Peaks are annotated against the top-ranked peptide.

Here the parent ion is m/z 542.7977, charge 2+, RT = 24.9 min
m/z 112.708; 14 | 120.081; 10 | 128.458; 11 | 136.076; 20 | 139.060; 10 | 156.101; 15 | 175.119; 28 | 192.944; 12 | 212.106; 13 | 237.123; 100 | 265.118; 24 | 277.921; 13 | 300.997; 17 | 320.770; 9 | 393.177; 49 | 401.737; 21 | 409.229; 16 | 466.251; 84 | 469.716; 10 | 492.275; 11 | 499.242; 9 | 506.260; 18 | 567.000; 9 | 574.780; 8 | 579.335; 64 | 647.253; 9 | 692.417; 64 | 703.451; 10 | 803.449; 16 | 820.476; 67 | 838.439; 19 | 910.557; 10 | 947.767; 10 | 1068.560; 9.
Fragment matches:
ion	m/z
imm(Y)	136.08
y1	175.12
a2	237.12
b2	265.12
b3	393.18
y3	409.23
y4	466.25
y8(2+)	492.28
b4	506.26
y5	579.34
y6	692.42
y7-17	803.45
y7	820.48
Matches:
1. TYQLIGPHR - secure, 99%
Molecular formula: C49H77N15O13
Calculated mass: 1083.5825 Da
Matched intensity: 69%
Order taken from the database: P7-H8

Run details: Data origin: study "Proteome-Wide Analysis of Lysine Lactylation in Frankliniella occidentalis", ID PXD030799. Sample organism: Frankliniella sp. BIOUG14947-G11. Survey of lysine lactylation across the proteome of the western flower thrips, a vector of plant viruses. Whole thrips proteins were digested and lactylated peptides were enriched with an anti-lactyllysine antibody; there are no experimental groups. Sample details: material: whole insect; extract: anti-lactyllysine immunoaffinity enrichment. The digest was prepared with trypsin. Precursors were fragmented using HCD; instrument: Q Exactive HF.